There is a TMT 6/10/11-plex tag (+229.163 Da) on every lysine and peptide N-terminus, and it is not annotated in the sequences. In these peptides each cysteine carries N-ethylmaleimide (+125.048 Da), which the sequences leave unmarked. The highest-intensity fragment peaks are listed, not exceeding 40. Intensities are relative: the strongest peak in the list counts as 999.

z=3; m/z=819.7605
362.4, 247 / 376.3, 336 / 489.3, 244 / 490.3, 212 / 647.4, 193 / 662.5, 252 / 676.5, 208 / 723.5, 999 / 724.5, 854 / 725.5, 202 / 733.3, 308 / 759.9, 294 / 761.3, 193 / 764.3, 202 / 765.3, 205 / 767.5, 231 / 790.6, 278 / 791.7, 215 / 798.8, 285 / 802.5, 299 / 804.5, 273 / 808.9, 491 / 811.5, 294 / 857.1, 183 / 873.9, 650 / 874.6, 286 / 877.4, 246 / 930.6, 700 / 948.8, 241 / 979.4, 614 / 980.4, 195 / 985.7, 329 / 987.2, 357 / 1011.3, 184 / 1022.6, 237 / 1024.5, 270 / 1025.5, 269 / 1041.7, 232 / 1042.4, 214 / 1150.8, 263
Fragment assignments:
y(4) 2+	362.4
y(1)	376.3
y(2)	489.3
y(4)	723.5
b(4)	764.3
b(5)	877.4
b(6)	1024.5
b(15) 2+	1041.7
Assignment: NYEQLFSYMNSQPHLK
Confidence in the match: 90%
Mods: only the fixed ones; Formula: C106[13C]8H171N25[15N]2O31S; Monoisotopic mass: 2456.2564 Da; Error: +1.3 ppm; Explained intensity: 22%; From protein: Alpha-mannosidase 2 (Man2a1, P27046); Location: 440-455

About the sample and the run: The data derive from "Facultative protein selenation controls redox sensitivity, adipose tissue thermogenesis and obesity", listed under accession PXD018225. The sample analysed here came from Mus musculus. Proteins were cut into peptides with trypsin. The measurements used LTQ Orbitrap Velos as the mass spectrometer and CID for fragmentation. Low-resolution MS/MS; allow 0.5 m/z on fragment masses.